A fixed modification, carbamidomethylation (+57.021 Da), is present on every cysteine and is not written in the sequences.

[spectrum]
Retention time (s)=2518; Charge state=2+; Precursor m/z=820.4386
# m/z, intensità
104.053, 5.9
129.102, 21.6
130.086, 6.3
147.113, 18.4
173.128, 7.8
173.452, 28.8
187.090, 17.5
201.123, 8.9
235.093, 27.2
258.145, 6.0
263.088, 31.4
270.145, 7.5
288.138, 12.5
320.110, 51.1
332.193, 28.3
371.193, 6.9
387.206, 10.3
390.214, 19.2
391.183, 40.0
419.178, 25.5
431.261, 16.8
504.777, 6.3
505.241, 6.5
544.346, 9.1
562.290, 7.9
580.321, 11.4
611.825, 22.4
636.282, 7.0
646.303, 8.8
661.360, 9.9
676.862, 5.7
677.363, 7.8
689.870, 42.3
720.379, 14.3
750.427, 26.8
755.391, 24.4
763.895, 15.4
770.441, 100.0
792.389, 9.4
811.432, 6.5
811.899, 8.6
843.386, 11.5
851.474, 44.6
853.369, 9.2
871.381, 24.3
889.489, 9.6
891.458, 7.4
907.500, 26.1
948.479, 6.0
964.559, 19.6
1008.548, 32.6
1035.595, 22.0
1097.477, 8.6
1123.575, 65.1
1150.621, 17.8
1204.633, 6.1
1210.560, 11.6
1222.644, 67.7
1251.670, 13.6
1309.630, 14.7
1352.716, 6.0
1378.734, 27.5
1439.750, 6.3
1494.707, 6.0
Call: ISSTTDALTGLYNRK (confidence 0.99)
PTMs: none
Formula: C70H118N20O25
Precursor mass error: +3.0 ppm
Intensity explained: 24%
Cleavages seen: 11 of 14
Protein match: Diguanylate cyclase (SMUL_2369, A0AA86E073)
Position in protein: 431-445
Species: Sulfurospirillum multivorans
Interpreted peaks: 129.102 is y1-H2O, 130.086 is y1-NH3, 147.113 is y1, 173.128 is a2, 201.123 is b2, 270.145 is b3-H2O, 371.193 is b4-H2O, 580.321 is y4, 676.862 is y12 2+, 677.363 is y12 2+ isotope, 720.379 is y13 2+, 750.427 is y6, 763.895 is y14 2+, 811.432 is prec-H2O 2+, 851.474 is y7, 964.559 is y8, 1035.595 is y9, 1150.621 is y10, 1251.670 is y11, 1352.716 is y12, 1439.750 is y13
Another precursor seems to contribute: MMGVVDTHPEIVGQK [z=2] - 263.088 is b2, 320.110 is b3, 332.193 is y3, 419.178 is b4, 431.261 is y4, 544.346 is y5, 770.441 is y7, 871.381 is b8, 907.500 is y8, 1008.548 is y9, 1097.477 is b10, 1123.575 is y10, 1210.560 is b11, 1222.644 is y11, 1309.630 is b12, 1378.734 is y13, 1494.707 is b14

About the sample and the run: Organisms in this study: Sulfurospirillum multivorans and Sulfurospirillum cavolei NBRC 109482. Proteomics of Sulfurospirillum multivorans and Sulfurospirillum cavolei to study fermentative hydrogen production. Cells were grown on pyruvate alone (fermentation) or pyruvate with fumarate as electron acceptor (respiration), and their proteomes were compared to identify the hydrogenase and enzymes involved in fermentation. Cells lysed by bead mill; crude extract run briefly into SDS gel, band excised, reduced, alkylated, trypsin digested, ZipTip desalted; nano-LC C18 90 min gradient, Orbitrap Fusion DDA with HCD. Experimental condition: material: cells; extract: crude extract, short SDS gel cleanup. For digestion, trypsin was used. MS/MS on Orbitrap Fusion, fragmentation by HCD.